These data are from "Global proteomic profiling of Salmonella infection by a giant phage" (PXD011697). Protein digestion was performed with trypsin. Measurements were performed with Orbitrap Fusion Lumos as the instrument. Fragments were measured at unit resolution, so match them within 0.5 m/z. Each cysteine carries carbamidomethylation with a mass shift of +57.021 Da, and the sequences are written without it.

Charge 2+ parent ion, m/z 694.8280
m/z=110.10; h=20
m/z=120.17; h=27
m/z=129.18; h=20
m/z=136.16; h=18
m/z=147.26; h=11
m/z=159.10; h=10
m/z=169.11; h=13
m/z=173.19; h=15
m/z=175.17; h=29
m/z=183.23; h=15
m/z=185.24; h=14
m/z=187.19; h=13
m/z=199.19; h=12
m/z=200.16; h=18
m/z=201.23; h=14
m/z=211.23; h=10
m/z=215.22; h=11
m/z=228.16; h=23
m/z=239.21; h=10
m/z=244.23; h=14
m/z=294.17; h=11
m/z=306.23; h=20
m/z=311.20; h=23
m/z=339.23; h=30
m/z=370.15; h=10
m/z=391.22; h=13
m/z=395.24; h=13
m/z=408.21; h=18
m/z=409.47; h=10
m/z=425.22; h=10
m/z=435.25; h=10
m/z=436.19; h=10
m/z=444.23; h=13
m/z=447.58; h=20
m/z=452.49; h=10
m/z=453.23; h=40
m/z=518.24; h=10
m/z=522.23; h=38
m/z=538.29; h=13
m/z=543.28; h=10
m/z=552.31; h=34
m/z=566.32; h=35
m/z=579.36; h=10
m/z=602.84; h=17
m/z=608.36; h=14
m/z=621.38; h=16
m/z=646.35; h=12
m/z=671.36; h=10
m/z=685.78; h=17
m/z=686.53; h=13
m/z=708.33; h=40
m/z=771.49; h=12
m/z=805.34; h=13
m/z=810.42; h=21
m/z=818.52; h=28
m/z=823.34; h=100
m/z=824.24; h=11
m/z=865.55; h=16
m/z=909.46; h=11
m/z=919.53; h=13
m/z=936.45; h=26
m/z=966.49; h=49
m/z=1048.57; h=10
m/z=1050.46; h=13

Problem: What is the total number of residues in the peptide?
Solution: Residue count: 12.

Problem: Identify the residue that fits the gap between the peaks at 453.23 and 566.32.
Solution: The gap amounts to 113.09; the matching residue is leucine or isoleucine (L/I) at residue mass 113.08.

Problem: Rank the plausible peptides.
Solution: [Gln->pyro-Glu]-QNLNIDSVSEMR
P(correct): 99%

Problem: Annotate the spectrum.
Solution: [(175.17, "y1"), (306.23, "y2"), (522.23, "y4"), (621.38, "y5"), (708.33, "y6"), (823.34, "y7"), (936.45, "y8"), (1050.46, "y9"), (339.23, "b3"), (453.23, "b4"), (566.32, "b5"), (805.34, "y7-H2O"), (436.19, "b4-NH3"), (311.20, "a3"), (425.22, "a4"), (538.29, "a5"), (435.25, "y3 or b4-H2O"), (685.78, "parent-H2O(2+)"), (824.24, "y7+i")]

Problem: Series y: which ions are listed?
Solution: y1, y2, y4, y5, y6, y7, y8 and y9.

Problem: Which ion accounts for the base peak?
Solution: The ion observed at m/z 823.34 is y7. It represents the last 7 residues (DSVSEMR), charge 1+.